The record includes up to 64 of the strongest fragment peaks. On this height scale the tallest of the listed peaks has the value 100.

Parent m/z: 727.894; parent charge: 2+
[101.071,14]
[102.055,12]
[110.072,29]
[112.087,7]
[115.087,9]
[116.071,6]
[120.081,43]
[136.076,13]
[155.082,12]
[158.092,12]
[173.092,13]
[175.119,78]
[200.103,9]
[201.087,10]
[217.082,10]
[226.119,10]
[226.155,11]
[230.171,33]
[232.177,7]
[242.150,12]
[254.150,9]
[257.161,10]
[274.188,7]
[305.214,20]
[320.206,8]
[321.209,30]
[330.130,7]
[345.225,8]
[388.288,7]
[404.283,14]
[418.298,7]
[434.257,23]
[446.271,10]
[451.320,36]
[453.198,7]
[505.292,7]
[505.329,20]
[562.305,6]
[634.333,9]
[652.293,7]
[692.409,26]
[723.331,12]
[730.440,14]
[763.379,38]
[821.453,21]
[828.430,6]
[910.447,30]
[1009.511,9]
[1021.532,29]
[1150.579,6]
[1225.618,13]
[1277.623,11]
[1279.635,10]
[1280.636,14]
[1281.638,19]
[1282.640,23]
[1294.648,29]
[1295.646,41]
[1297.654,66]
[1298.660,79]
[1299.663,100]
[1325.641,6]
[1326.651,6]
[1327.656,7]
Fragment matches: 102.055 immonium E, 112.087 immonium R-NH3, 120.081 immonium F, 158.092 y1-NH3, 175.119 y1, 257.161 y2-NH3, 274.188 y2, 305.214 intact tag, 330.130 int AEE, 345.225 y3, 434.257 b1, 446.271 y4, 505.292 b2, 634.333 b3, 692.409 y6, 763.379 b4, 821.453 y7, 910.447 b5, 1009.511 b6, 1021.532 y9
Proposed sequence: [TMTpro]-EAEEFVTAVR - 0.99
Modifications: a TMTpro tag on the N-terminus; Bonds covered: 9 of 9; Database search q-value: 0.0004; Observed mass: 1453.773 Da

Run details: Sample source (organism): Arabidopsis thaliana. Sample conditions: material: seedlings; medium: MS solid medium. Peptides were generated by digestion with trypsin. Mass spectrometer: Q Exactive HF. Fragmentation method: HCD.